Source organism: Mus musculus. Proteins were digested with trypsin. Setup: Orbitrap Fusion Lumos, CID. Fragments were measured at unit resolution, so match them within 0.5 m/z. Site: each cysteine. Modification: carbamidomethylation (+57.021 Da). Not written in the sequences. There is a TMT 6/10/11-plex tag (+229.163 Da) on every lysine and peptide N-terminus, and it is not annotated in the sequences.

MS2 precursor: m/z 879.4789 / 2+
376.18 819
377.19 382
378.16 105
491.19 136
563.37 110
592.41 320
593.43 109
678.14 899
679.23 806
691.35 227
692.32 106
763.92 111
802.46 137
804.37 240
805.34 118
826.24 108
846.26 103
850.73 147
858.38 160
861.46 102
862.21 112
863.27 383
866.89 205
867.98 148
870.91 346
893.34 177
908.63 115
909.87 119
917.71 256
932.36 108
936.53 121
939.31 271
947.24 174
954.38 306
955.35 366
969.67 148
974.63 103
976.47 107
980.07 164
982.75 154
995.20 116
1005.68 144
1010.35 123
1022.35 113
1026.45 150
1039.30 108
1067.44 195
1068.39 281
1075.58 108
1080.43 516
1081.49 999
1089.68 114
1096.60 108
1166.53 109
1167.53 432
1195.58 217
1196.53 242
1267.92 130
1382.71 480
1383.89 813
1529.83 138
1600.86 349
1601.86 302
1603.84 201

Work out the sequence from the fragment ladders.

The precursor is at m/z 879.4789, its charge is 2+, and its neutral mass is 1756.943 Da.

y ladder (C-terminus first), start = water + proton (19.018):
y1 376.18: +357.16 = K(+229.16)
y2 491.19: +115.01 = D
y3 592.41: +101.22 = T
y4 691.35: +98.94 = V
y5 804.37: +113.02 = L/I
y7 1080.43: +276.06 = tentatively E + F, or E + M(+15.99), or L/I + Y, order unknown
y8 1195.58: +115.15 = D
Gap from the last y ion to MH+: 562.37 = tentatively F + W, or M(+15.99) + W, after taking off the terminal +229.16, order unknown

b series from the N-terminal end, starting value H+ (1.007):
b2 563.37: +562.36 = tentatively F + W, or M(+15.99) + W, after taking off the terminal +229.16, order unknown
b3 678.14: +114.77 = D
b5 954.38: +276.24 = tentatively E + F, or E + M(+15.99), or L/I + Y, order unknown
b6 1067.44: +113.06 = L/I
b7 1166.53: +99.09 = V
b9 1382.71: +216.18 = tentatively D + T, or E + S, order unknown
Step from the last b ion to MH+ less water: 357.23 = K(+229.16)

So far the sequence reads <gap 562.36>D<gap 276.24>LVTDK, with masses in place of the unread parts. L is written for L/I.

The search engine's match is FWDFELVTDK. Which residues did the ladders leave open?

562.36 Da is (tmt)-FW, whose residues add up to 562.311.
276.24 Da is FE, whose residues add up to 276.111.
Its calculated mass is 1756.944 Da, and the precursor gives 1756.943.

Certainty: secure, 99%
Labelled peaks: 376.18 is y1; 491.19 is y2; 563.37 is b2; 592.41 is y3; 593.43 is y3 13C; 678.14 is b3; 691.35 is y4; 692.32 is y4 13C; 804.37 is y5; 805.34 is y5 13C; 954.38 is b5; 1067.44 is b6; 1080.43 is y7; 1166.53 is b7; 1195.58 is y8; 1382.71 is b9